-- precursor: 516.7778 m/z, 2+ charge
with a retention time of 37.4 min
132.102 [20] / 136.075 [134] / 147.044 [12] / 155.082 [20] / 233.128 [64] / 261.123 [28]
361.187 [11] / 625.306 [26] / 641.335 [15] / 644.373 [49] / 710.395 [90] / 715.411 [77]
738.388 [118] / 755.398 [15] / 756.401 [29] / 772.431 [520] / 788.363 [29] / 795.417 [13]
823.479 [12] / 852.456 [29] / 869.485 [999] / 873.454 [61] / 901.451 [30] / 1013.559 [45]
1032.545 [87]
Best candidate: YPGAERNLL (prob. 0.99)
PTMs: none
Intensity explained: 86%
Bond coverage: 6 of 8
From protein: Zinc finger protein 738 (ZNF738, Q8NE65)
Organism: Homo sapiens
Precursor neutral mass: 1031.541 Da
Order not shown by the fragments: E5-N7
Fragment assignments: y1 +L 132.102; y5 644.373; y6 +A 715.411; y7 +G 772.431; y8 +P 869.485; b2 +YP 261.123; b7 788.363; b8 +L 901.451; y7-NH3 755.398; y8-NH3 852.456; a2 233.128; a8 873.454; parent 1032.545; internal-PG 155.082; internal-PGAERN 625.306; immonium Y 136.075

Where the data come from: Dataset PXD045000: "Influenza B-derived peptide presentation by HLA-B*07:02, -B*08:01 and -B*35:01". This sample is of Homo sapiens origin. Conditions of this sample: strain: C1R.B*07:02; material: B-lymphoblastoid cells; genotype: transfected with HLA-B*07:02; treatment: uninfected; extract: HLA class I peptides immunopurified with W6/32 antibody; fraction: pool 6. Protease: none. Data were collected on Q Exactive.